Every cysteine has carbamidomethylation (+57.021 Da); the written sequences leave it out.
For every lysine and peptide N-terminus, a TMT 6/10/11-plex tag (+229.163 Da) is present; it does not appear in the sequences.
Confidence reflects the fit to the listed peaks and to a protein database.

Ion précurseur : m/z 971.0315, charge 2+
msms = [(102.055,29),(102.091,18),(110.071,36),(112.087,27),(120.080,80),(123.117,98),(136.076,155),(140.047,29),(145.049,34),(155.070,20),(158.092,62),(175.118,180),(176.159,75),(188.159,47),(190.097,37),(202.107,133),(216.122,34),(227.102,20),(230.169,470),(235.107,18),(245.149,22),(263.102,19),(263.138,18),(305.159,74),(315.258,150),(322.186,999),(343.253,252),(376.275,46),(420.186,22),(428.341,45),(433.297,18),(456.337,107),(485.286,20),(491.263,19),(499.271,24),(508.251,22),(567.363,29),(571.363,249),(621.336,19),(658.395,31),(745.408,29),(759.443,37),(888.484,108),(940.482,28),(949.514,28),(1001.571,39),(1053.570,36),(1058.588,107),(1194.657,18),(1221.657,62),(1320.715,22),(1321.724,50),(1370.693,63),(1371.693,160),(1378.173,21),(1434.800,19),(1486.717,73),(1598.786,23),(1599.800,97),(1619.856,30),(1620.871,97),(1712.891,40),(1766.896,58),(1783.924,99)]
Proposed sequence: LIDSTELGYVIADFR
Confidence: 0.99
Formula: C86[13C]4H142N19[15N]O27; Mass error: +1.4 ppm; Explained intensity: 70%; Backbone bonds with an ion: 13 of 14; Measured neutral mass: 1940.048 Da; Residues whose order the peaks leave open: A12-D13
Explained peaks:
ion	m/z
E immonium	102.055
R-NH3 immonium	112.087
F immonium	120.080
Y immonium	136.076
y1-NH3	158.092
y1	175.118
whole tag	230.169
int. DF-CO	235.107
int. DF	263.102
int. YV	263.138
y2-NH3	305.159
a1	315.258
y2	322.186
b1	343.253
y3-NH3	420.186
a2	428.341
b2	456.337
y4	508.251
b3	571.363
y5	621.336
b4	658.395
b5	759.443
b6	888.484
y8	940.482
b7	1001.571
y9	1053.570
b8	1058.588
b9	1221.657
b10	1320.715
y12	1370.693
y14	1598.786
b13	1619.856

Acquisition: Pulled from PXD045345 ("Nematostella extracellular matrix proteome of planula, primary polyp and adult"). The sample is from Nematostella vectensis. The proteins underwent trypsin digestion. Tandem mass spectra were obtained on Q Exactive.